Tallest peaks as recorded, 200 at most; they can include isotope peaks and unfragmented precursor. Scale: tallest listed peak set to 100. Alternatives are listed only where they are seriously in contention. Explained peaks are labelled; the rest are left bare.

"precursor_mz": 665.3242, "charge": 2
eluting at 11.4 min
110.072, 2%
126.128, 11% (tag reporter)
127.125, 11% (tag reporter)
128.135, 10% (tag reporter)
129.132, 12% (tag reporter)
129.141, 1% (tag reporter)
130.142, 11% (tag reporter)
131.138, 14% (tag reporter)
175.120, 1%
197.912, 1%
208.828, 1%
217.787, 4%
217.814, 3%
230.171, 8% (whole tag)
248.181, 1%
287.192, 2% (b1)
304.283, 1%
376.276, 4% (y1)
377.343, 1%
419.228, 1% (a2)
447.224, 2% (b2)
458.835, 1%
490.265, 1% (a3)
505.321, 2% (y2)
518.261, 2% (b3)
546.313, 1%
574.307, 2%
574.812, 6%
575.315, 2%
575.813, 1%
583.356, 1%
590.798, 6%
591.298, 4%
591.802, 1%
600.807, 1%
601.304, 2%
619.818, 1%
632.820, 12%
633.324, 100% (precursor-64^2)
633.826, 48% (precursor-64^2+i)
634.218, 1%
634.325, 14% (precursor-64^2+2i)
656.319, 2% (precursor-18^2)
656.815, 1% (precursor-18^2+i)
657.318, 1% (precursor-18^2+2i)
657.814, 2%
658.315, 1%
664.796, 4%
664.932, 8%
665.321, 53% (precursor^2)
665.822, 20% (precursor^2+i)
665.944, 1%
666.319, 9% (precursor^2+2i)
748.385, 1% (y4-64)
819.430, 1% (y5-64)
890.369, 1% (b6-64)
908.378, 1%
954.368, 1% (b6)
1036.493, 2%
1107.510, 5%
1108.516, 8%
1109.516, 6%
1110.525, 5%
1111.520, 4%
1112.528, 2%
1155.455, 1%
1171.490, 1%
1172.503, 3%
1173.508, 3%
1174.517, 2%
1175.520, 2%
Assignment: [TMT6plex]-GC[Carbamidomethyl]AM[Oxidation]C[Carbamidomethyl]EK[TMT6plex]
Confidence: 90%
Mods: a TMT 6/10/11-plex tag on the N-terminus, carbamidomethylation on C2, oxidation on M4, carbamidomethylation on C5 and a TMT 6/10/11-plex tag on K7
Chemical formula: C47[13C]8H94N12[15N]2O17S3
Precursor mass error: +3.4 ppm
Intensity explained: 75%
Observed mass: 1328.634 Da

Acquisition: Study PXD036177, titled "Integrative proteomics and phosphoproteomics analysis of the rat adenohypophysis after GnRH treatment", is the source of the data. Sample species: Rattus norvegicus. The sample: material: adenohypophysis; multiplexed conditions: negative control and GnRH (gonadorelin) treated. Enzyme used for proteolysis: trypsin. The measurements used Q Exactive HF as the mass spectrometer and HCD for fragmentation.